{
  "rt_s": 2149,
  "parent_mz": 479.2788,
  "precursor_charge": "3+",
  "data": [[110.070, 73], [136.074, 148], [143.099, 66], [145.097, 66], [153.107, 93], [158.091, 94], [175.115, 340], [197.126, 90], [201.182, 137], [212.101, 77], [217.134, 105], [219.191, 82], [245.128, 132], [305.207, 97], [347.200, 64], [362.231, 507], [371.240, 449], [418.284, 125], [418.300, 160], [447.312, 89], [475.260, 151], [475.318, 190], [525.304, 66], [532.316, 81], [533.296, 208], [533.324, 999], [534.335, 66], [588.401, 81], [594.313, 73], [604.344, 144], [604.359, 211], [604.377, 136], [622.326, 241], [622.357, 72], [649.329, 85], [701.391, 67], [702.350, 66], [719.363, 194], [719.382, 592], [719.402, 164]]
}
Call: (+304.21)-LDAIPFQTAR (very high)
Modified residues: an iTRAQ 8-plex tag on the N-terminus
Calculated monoisotopic mass: 1434.8138 Da
Precursor mass error: +0.6 ppm
Share of listed intensity explained: 37%
Bond coverage: 7 of 9
Organism: Felis catus
Peak identities: 347.200 (y3 +TAR), 475.260 (y4 +Q), 622.326 (y5 +F), 719.382 (y6 +P), 418.300 (b1 +(+304.21)-L), 533.324 (b2 +D), 604.359 (b3 +A), 158.091 (y1-NH3), 702.350 (y6-NH3)

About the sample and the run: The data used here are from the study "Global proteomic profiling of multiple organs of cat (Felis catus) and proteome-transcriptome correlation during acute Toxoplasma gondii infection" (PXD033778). organism=Felis catus. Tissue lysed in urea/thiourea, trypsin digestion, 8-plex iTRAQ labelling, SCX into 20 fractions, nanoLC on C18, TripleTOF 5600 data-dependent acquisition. Sample conditions: time: 7 days post-infection. Digestion of the proteins employed trypsin. The measurements were made on TripleTOF 5600.